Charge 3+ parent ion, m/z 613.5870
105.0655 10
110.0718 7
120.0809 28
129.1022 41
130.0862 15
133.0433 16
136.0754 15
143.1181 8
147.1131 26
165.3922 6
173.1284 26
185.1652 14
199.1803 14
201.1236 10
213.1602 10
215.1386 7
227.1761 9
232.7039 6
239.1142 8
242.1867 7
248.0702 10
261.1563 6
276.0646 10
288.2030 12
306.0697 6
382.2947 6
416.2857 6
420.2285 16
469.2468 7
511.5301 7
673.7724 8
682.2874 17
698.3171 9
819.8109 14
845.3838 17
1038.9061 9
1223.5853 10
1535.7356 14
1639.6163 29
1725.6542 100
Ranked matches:
#1 LSC[+57.0215]DC[+57.0215]DDKFYDC[+57.0215]LK (confidence 99%)
Modifications: carbamidomethylation on C3, carbamidomethylation on C5 and carbamidomethylation on C12
Theoretical neutral mass: 1837.7321 Da
Error: +3.8 ppm
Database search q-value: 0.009
Neutral mass: 1837.739 Da
Explained peaks: immonium F 120.0809, y1-H2O 129.1022, y1-NH3 130.0862, immonium C(cam) 133.0433, immonium Y 136.0754, y1 147.1131, a2 173.1284, b2 201.1236, y2-H2O 242.1867, int. SC[+57.0215] 248.0702, int. C[+57.0215]D 276.0646, y3 420.2285, y10-NH3^2 673.7724, y10^2 682.2874, y5 698.3171, y12^2 819.8109, y6 845.3838, y13 1725.6542

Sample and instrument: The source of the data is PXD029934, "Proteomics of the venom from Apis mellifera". The sample material stems from Apis mellifera. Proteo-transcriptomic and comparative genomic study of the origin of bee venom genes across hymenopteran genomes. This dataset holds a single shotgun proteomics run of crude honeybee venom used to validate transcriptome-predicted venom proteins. Conditions of this sample: material: crude venom. Protease used: trypsin. Instrument of acquisition: Q Exactive HF-X.